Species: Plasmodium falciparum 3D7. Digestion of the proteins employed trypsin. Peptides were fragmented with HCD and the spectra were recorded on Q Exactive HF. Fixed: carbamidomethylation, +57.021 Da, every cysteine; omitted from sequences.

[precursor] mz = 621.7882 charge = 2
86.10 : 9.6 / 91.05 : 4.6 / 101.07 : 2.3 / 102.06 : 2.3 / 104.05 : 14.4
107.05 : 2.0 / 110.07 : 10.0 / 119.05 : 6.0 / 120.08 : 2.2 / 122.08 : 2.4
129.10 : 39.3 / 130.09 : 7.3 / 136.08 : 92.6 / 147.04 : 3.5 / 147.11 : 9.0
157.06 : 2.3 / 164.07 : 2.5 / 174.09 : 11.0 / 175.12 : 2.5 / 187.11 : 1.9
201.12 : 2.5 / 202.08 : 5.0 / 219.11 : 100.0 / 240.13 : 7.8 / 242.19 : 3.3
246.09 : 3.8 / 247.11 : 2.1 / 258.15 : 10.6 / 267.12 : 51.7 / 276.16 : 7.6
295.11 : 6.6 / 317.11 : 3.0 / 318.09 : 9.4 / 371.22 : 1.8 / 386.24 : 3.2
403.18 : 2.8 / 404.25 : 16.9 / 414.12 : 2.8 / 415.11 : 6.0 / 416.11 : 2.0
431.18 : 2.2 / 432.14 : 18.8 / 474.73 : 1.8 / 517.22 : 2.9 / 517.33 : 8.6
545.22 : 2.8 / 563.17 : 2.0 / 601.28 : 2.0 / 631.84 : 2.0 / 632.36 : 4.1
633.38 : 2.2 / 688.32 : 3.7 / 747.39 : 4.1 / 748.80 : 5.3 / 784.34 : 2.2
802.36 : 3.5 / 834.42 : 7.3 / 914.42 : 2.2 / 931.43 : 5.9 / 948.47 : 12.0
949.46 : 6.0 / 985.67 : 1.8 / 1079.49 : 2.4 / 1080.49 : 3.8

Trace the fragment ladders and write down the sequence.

A neutral mass of 1241.562 Da follows from the precursor at m/z 621.7882 with charge 2+.

y series, reading in from the C-terminus, initial value water plus a proton (19.018):
y1 147.11: +128.09 = K
y2 276.16: +129.05 = E
y3 404.25: +128.09 = K
y4 517.33: +113.08 = L/I
y5 632.36: +115.03 = D
y6 747.39: +115.03 = D
y7 834.42: +87.03 = S
y8 948.47: +114.05 = N
What is left from the last y ion to MH+: 294.10 = a gap consistent with F + M(+15.99), or M + Y

What the steps support is [294.10]NSDDLKEK; they leave the rest open. Mass does not tell L from I, so L stands for either.

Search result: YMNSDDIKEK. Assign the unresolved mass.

YM weighs 294.104, for the gap of 294.10.
Whole peptide: calculated 1241.560 Da, measured 1241.562.

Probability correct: 0.99
Fragment ions:
  147.11 y1
  276.16 y2
  404.25 y3
  517.33 y4
  632.36 y5
  747.39 y6
  834.42 y7
  948.47 y8
  474.73 y8^2+
  1079.49 y9
  295.11 b2
  129.10 y1-H2O
  130.09 y1-NH3
  258.15 y2-H2O
  386.24 y3-H2O
  931.43 y8-NH3
  267.12 a2
  202.08 internal NS
  242.19 internal IK
  246.09 internal MN
  317.11 internal NSD
  318.09 internal SDD
  371.22 internal IKE
  431.18 internal SDDI
  432.14 internal NSDD
  86.10 imm. L/I
  102.06 imm. E
  104.05 imm. M
  136.08 imm. Y